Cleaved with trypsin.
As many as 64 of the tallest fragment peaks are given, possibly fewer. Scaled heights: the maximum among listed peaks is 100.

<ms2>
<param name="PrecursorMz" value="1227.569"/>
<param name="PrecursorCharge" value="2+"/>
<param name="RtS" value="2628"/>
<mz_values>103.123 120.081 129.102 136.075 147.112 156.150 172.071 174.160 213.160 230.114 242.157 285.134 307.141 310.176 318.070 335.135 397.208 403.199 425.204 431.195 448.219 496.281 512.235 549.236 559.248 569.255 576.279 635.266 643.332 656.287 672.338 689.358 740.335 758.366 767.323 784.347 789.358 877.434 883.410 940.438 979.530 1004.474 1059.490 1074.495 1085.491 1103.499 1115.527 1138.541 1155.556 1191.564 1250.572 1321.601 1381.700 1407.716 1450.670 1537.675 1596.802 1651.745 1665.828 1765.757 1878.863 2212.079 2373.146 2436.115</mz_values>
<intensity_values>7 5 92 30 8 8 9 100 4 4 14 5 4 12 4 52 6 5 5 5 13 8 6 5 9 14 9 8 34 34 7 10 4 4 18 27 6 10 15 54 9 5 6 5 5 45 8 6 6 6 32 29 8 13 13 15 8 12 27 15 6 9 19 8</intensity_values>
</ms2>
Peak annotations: 120.081 (imm(F)) | 129.102 (y_1-H2O) | 136.075 (imm(Y)) | 147.112 (y_1) | 172.071 (b_2) | 307.141 (a_3) | 310.176 (y_2) | 335.135 (b_3) | 425.204 (y_3) | 431.195 (b_4-NH3) | 448.219 (b_4) | 512.235 (y_4) | 559.248 (b_5-NH3) | 569.255 (y_5) | 576.279 (b_5) | 656.287 (y_6) | 672.338 (b_6-NH3) | 689.358 (b_6) | 767.323 (y_7-NH3) | 784.347 (y_7) | 883.410 (y_8) | 940.438 (y_9) | 1004.474 (b_9) | 1085.491 (y_10-H2O) | 1103.499 (y_10) | 1115.527 (b_10-H2O) | 1250.572 (y_11) | 1321.601 (y_12) | 1450.670 (y_13) | 1537.675 (y_14) | 1651.745 (y_15) | 1765.757 (y_16) | 1878.863 (y_17)
Best match: NGYLQLNNSEAFYGVQSGSDYK, probability 99%
Modifications: none
Intensity explained: 63%
Bond coverage: 20 of 21
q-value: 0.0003
Residues the ladder does not order: N1-G2